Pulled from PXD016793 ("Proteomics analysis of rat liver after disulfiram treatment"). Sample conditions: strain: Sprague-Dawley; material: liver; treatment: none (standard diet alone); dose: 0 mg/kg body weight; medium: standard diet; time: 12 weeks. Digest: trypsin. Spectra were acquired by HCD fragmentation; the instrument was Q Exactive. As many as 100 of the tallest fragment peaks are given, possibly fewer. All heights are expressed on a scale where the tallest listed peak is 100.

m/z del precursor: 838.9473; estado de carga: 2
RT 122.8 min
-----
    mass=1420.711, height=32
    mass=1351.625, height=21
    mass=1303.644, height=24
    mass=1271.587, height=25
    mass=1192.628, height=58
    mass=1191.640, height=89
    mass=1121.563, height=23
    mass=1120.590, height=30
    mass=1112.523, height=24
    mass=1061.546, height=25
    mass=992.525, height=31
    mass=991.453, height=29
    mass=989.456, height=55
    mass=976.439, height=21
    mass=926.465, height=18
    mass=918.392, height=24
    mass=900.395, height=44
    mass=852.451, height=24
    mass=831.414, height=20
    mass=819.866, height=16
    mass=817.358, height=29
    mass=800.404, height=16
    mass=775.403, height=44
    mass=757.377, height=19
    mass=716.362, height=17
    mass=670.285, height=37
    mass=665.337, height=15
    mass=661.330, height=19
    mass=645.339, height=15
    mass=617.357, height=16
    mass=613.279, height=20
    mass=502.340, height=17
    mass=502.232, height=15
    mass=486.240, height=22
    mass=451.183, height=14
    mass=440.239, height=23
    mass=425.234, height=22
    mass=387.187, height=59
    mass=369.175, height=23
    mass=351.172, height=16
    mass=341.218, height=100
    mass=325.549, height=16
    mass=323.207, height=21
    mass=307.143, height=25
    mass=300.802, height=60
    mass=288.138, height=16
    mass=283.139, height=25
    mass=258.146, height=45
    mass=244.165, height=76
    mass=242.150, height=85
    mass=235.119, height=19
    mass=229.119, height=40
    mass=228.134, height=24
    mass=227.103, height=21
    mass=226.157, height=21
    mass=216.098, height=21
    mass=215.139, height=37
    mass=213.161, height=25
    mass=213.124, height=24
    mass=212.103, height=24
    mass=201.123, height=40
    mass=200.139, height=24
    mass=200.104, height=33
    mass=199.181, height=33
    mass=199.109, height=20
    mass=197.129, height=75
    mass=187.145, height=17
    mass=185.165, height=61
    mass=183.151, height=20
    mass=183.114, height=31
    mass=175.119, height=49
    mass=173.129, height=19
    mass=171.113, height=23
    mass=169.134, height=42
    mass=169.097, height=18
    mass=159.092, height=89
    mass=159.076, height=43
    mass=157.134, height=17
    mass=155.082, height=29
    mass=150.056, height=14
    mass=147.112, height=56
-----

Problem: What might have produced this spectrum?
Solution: SAVEVAQDIFDAVGKK
Est. probability: 0.99

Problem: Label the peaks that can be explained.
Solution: 147.112 (y1); 502.340 (y5); 617.357 (y6); 992.525 (y9); 1120.590 (y10); 1191.640 (y11); 159.076 (b2); 258.146 (b3); 387.187 (b4); 369.175 (b4-H2O); 757.377 (b15-NH3^2)

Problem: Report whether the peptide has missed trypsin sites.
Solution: 1 (after K15).

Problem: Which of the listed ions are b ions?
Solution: b2, b3 and b4.